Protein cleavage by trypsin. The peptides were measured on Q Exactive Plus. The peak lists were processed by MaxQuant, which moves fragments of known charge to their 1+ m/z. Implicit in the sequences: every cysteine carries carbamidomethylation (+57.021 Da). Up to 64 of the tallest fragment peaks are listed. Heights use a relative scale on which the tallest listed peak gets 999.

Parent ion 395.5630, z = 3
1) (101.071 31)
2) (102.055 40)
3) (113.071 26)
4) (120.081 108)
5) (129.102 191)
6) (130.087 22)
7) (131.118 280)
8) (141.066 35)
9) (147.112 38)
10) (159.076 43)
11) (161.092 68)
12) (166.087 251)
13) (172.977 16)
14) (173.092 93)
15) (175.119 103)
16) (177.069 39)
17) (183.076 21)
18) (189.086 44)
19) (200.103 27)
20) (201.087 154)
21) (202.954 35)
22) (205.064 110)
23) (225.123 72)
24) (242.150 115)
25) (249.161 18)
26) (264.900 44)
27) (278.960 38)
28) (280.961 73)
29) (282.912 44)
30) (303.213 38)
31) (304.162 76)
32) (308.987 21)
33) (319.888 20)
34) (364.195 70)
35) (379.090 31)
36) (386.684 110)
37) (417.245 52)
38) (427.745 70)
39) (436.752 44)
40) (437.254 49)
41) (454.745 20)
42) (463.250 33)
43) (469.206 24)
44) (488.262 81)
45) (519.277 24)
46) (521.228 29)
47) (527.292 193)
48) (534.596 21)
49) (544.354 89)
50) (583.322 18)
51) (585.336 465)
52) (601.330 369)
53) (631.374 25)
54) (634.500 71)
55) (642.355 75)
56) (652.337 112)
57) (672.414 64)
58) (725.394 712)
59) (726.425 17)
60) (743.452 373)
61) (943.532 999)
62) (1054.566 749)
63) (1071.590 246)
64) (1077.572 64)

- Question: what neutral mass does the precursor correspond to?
  Neutral mass = 3 × (m/z − 1.00728) = 1183.667 Da.

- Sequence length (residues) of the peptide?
  10 residues long.

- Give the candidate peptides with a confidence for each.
  LQAEAQQLRK [99%]

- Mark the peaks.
  943.532	y8
1054.566	y9-NH3
743.452	y6
1071.590	y9
527.292	y9-H2O^2
129.102	y1-H2O
201.087	int. AE
242.150	b2
173.092	int. AE-CO
544.354	y4
225.123	b2-NH3
427.745	y7-H2O^2
672.414	y5
437.254	y7^2+i
436.752	y7^2
102.055	immonium E
147.112	y1
303.213	y2
101.071	immonium Q
200.103	int. QA
130.087	y1-NH3
183.076	int. AE-H2O
726.425	y6-NH3

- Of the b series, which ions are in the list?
  b2.